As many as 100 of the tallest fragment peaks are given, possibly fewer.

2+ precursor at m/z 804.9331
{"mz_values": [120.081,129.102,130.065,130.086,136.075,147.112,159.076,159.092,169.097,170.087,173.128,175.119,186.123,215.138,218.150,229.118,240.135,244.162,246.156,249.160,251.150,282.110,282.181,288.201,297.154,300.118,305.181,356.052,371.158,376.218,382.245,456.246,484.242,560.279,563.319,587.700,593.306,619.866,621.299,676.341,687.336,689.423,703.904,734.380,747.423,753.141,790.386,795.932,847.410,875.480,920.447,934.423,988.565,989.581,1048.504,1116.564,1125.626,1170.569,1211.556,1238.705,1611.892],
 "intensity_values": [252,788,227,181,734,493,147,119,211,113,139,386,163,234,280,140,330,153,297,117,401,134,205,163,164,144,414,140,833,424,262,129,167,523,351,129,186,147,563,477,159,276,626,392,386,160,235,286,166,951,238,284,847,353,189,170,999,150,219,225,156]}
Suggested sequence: DSPALHIADLTVASAK, 0.99
Monoisotopic mass: 1607.8519 Da; Precursor mass error: -0.1 ppm; Matched intensity: 63%; Cleavages seen: 12 of 15; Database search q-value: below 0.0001; Neutral mass: 1607.852 Da
Peak assignments:
147.112: y1+ +K
218.150: y2+ +A
305.181: y3+ +S
376.218: y4+ +A
689.423: y7+ +LTV
875.480: y9+ +AD
988.565: y10+ +I
1125.626: y11+ +H
563.319: y11++
1238.705: y12+ +L
619.866: y12++
703.904: y14++ +PA
747.423: y15++ +S
300.118: b3+ +DSP
371.158: b4+ +A
484.242: b5+ +L
621.299: b6+ +H
734.380: b7+ +I
920.447: b9+ +AD
129.102: y1-H2O+
130.086: y1-NH3+
282.110: b3-H2O+
1116.564: b11-H2O+
456.246: a5+
593.306: a6+
795.932: precursor-H2O++
159.076: internal AS
169.097: internal PA
215.138: internal LT
229.118: internal DL
251.150: internal LH
282.181: internal PAL

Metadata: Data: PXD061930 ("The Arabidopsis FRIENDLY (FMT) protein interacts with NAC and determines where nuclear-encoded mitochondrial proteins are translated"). Source species: Arabidopsis thaliana. The sample: material: seedlings; time: 8 days growth, 6 h biotin labelling; medium: liquid medium; extract: streptavidin-purified biotinylated proteins, on-bead trypsin digest. enzyme=trypsin. For these measurements the instrument was Q Exactive Plus.